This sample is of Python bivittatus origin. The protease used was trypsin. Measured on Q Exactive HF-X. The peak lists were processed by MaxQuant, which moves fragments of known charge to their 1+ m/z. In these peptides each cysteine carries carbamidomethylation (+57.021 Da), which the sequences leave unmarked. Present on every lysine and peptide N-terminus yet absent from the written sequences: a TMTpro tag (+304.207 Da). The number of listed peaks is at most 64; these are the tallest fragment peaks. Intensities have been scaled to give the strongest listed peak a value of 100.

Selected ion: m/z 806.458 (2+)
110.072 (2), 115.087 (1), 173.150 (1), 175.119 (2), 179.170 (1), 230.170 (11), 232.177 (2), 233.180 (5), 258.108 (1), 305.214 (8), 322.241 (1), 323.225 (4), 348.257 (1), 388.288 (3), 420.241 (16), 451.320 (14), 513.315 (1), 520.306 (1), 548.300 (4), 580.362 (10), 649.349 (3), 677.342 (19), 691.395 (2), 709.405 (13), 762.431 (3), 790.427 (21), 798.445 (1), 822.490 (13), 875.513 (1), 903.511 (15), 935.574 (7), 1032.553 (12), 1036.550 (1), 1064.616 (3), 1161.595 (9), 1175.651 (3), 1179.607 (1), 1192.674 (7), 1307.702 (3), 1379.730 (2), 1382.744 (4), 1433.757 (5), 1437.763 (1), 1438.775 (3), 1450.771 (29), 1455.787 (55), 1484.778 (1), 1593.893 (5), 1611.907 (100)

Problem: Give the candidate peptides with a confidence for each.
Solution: DQEIIEEK 99%

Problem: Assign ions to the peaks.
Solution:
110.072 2 n/a
115.087 1 n/a
173.150 1 n/a
175.119 2 n/a
179.170 1 n/a
230.170 11 n/a
232.177 2 n/a
233.180 5 n/a
258.108 1 n/a
305.214 8 whole tag
322.241 1 n/a
323.225 4 n/a
348.257 1 n/a
388.288 3 n/a
420.241 16 b1
451.320 14 y1
513.315 1 n/a
520.306 1 a2
548.300 4 b2
580.362 10 y2
649.349 3 a3
677.342 19 b3
691.395 2 y3-H2O
709.405 13 y3
762.431 3 a4
790.427 21 b4
798.445 1 n/a
822.490 13 y4
875.513 1 a5
903.511 15 b5
935.574 7 y5
1032.553 12 b6
1036.550 1 n/a
1064.616 3 y6
1161.595 9 b7
1175.651 3 y7-NH3
1179.607 1 n/a
1192.674 7 y7
1307.702 3 n/a
1379.730 2 n/a
1382.744 4 n/a
1433.757 5 n/a
1437.763 1 n/a
1438.775 3 n/a
1450.771 29 n/a
1455.787 55 n/a
1484.778 1 n/a
1593.893 5 n/a
1611.907 100 precursor

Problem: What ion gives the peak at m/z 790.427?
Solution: The peak at m/z 790.427 is assigned to b4, which represents the first 4 residues (DQEI), charge 1+.

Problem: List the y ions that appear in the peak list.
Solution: y1, y2, y3, y4, y5, y6 and y7.